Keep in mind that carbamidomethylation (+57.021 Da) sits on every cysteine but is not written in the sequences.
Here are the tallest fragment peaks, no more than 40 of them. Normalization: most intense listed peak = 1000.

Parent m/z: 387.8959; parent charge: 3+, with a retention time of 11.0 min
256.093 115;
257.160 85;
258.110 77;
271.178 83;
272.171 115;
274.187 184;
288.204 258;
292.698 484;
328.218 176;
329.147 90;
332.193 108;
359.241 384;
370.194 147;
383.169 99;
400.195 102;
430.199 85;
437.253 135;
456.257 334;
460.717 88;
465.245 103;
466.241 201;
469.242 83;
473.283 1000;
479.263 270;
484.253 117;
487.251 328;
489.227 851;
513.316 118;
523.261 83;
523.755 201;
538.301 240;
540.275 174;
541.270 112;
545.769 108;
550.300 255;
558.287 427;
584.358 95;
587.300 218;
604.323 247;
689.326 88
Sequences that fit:
1. RKVEVAFGQK | probable
Modifications: none; Calculated monoisotopic mass: 1160.6666 Da; Precursor mass error: -0.6 ppm; Explained intensity: 10%; Cleavages seen: 4 of 9; Protein match: DUF3108 domain-containing protein (MXAN_2637, Q1D917); Neutral mass: 1160.666 Da; Residues the ladder does not order: R1-E4, G8-K10
Matched peaks: b4++ at 257.16, y3 at 332.19, y4 at 479.26, b4 at 513.32, y5 at 550.30
Probable co-eluting peptide: KTQEAMNAIR (3+), giving y2 at 288.20, y3 at 359.24, y4 at 473.28, b4 at 487.25, b5 at 558.29, y5 at 604.32, b6 at 689.33

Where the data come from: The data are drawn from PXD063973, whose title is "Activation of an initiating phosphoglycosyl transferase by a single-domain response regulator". This sample is of Myxococcus xanthus DK 1622 origin. Sample details: strain: DK1622 background; material: cells. Proteins were digested with trypsin. These are HCD spectra acquired on Orbitrap Exploris 480.